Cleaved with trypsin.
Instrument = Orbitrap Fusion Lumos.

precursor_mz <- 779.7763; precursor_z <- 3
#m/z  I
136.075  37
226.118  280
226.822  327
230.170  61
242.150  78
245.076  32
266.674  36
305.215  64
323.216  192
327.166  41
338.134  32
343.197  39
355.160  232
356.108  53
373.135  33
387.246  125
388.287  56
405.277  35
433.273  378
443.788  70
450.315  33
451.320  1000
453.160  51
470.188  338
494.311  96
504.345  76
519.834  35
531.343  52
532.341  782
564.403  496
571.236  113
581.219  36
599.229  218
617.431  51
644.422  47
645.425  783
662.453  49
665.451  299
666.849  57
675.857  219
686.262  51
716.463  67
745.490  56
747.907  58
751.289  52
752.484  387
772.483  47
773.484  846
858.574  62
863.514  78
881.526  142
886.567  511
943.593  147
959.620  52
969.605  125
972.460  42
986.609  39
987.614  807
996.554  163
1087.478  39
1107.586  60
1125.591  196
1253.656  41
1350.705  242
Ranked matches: {"[TMTpro]-QVIQLTPQEDESTLK[TMTpro]": "99%"}
Mods: a TMTpro tag on the N-terminus and a TMTpro tag on K15; Elemental formula: C90[13C]14H175N21[15N]4O34; Error: -0.6 ppm; Bonds covered: 14 of 14; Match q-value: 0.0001; Order taken from the database: none
Assigned peaks: 226.118: internal PQ; 242.150: internal IQ; 245.076: internal ED; 305.215: whole tag; 327.166: internal TPQ; 343.197: internal QLT; 355.160: internal PQE; 373.135: internal QED; 405.277: a1; 433.273: b1; 451.320: y1; 470.188: internal PQED; 504.345: a2; 532.341: b2; 564.403: y2; 599.229: internal PQEDE; 617.431: a3; 645.425: b3; 665.451: y3; 666.849: y9-H2O++; 675.857: y9++; 686.262: internal PQEDES; 745.490: a4; 752.484: y4; 773.484: b4; 858.574: a5; 863.514: y5-H2O; 881.526: y5; 886.567: b5; 959.620: a6; 969.605: b6-H2O; 987.614: b6; 996.554: y6; 1107.586: y7-H2O; 1125.591: y7; 1253.656: y8; 1350.705: y9